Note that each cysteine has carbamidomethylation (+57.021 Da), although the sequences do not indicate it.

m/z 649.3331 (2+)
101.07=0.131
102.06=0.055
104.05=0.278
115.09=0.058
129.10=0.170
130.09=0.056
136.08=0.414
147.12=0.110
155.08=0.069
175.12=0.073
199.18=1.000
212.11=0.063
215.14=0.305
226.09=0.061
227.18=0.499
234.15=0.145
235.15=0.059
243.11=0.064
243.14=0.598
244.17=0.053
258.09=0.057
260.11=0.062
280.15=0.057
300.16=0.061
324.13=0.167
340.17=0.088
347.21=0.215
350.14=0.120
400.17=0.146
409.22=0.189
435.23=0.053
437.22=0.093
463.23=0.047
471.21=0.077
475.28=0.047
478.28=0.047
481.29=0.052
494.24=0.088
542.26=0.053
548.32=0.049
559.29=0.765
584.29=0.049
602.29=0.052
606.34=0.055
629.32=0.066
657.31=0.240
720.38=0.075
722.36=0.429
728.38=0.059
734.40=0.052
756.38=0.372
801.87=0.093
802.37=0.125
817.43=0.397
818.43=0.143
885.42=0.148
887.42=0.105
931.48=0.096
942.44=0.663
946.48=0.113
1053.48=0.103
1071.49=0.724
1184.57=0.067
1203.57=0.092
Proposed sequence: LLEGYYPDTAR
Confidence: secure
Modifications: none
Calculated monoisotopic mass: 1296.6350 Da
Precursor error: +12.8 ppm
Matched intensity: 59%
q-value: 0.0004
Neutral mass: 1296.652 Da
Residues whose order the peaks leave open: P7-D8, T9-A10
Assigned peaks: 199.18 a2; 559.29 y5; 1071.49 y9; 942.44 y8; 243.14 int LE; 227.18 b2; 722.36 y6; 136.08 immonium Y; 215.14 int LE-28; 347.21 y3; 885.42 y7; 818.43 b7-18; 350.14 int EGY; 1053.48 y9-18; 175.12 y1; 1184.57 y10; 300.16 int LEG; 280.15 y5^2; 102.06 immonium E; 542.26 y5-17; 463.23 int LEGY

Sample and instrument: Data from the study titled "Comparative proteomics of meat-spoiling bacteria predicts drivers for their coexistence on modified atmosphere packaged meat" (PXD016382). Sample details: material: bacterial cells; medium: meat simulation medium; time: exponential growth phase. Digestion: trypsin. The peptide ions were fragmented by HCD; the mass spectrometer was Q Exactive HF-X.